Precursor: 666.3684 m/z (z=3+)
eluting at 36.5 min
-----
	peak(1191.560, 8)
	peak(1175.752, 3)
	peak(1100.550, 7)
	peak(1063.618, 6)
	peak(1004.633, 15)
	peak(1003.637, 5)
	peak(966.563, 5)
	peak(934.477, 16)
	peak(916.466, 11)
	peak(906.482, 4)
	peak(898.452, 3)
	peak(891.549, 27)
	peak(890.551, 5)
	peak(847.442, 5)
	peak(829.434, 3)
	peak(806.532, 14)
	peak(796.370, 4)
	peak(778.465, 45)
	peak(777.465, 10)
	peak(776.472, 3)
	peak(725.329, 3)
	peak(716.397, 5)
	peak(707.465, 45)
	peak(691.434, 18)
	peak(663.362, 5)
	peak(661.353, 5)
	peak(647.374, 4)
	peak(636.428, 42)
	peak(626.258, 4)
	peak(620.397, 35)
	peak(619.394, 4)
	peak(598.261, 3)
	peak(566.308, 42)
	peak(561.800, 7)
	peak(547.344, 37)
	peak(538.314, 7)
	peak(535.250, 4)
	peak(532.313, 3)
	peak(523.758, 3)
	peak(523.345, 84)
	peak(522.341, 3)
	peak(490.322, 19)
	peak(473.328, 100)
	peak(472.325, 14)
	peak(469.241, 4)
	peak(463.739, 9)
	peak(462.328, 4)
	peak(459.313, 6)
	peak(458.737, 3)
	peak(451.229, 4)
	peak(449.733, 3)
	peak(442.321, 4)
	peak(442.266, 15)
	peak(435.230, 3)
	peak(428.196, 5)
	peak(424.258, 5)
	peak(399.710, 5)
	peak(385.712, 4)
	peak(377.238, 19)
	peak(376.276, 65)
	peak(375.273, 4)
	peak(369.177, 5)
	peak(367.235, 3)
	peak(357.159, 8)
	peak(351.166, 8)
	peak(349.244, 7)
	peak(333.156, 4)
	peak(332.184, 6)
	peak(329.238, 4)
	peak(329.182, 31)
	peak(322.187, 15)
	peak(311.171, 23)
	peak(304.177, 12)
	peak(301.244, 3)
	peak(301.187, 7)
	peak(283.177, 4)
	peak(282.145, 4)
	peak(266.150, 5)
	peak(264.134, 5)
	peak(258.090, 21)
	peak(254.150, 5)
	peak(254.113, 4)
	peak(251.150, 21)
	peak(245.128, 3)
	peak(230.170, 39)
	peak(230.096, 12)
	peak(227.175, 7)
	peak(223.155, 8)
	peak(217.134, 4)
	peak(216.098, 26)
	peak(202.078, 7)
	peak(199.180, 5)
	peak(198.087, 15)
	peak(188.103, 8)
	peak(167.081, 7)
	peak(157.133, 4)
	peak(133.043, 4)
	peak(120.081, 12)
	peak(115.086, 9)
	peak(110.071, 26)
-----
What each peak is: y1+ 376.276, y2+ 523.345, y3+ 636.428, y4+ 707.465, y5+ 806.532, y6+ 966.563, y7+ 1063.618, y7++ 532.313, y11++ 716.397, b2+ 251.150, b3+ 322.187, b5+ 566.308, b6+ 663.362, b6++ 332.184, b8+ 847.442, b9+ 934.477, b11+ 1191.560, b3-H2O+ 304.177, b8-H2O+ 829.434, b9-H2O+ 916.466, b9-H2O++ 458.737, a2+ 223.155, a5+ 538.314, a9+ 906.482, int. PPS-H2O 264.134, int. PPS 282.145, int. PC(cam)V 357.159, int. PPSS 369.177, int. PC(cam)VA 428.196, int. PPSSPC(cam) 626.258, imm(H) 110.071, imm(F) 120.081, imm(C(cam)) 133.043, tag ion 230.170
Best hit: HLAPFPPSSPC(cam)VALFK(tmt)
ID confidence: firm, 99%
Next best: none
Molecular formula: C92[13C]4H146N21[15N]O22S
Monoisotopic mass: 1996.0807 Da
Mass error: +1.3 ppm
Explained intensity: 44%
Bond coverage: 12 of 15
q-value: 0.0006
Measured neutral mass: 1996.083 Da
Residues whose order the peaks leave open: H1-L2, P4-F5, P7-S8

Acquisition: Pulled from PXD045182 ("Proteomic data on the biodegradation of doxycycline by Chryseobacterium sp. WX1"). Source species: Chryseobacterium sp. P567. Conditions of this sample: strain: WX1; material: cells; time: 24 h; medium: doxycycline degradation medium. Proteolysis was carried out with trypsin. How were the spectra acquired? On Orbitrap Exploris 480, using HCD.